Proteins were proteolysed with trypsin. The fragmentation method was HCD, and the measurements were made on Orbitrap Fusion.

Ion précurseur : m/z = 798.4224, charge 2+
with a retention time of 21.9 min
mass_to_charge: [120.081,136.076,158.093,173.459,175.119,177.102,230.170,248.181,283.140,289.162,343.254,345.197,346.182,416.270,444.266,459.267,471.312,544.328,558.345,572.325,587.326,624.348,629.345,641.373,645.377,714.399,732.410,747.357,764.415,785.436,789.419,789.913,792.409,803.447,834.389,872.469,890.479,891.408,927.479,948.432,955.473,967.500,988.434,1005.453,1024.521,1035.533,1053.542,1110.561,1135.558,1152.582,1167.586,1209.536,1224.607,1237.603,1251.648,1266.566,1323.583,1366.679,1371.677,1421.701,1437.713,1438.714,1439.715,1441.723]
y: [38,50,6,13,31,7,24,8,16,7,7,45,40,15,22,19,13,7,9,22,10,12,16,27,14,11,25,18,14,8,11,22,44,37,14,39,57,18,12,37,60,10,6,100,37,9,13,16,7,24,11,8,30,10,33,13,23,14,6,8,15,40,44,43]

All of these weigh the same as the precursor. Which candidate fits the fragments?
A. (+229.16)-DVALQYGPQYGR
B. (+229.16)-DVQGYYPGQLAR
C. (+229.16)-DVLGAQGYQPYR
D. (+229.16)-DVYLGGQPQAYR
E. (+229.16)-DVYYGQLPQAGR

B, i.e. (+229.16)-DVQGYYPGQLAR. b and y ion matches: 6 for A, 13 for B, 6 for C, 6 for D and 8 for E.

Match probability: 99%
Assignments: 175.119 -> y1, 641.373 -> y6, 967.500 -> y8, 1024.521 -> y9, 1152.582 -> y10, 1251.648 -> y11, 345.197 -> b1, 444.266 -> b2, 572.325 -> b3, 629.345 -> b4, 792.409 -> b5, 955.473 -> b6, 1237.603 -> b9, 158.093 -> y1-NH3, 624.348 -> y6-NH3, 1135.558 -> y10-NH3, 416.270 -> a2, 764.415 -> a5, 927.479 -> a6, 789.419 -> p-H2O++, 789.913 -> p-NH3++, 283.140 -> PGQ internal, 136.076 -> Y immonium, 230.170 -> intact tag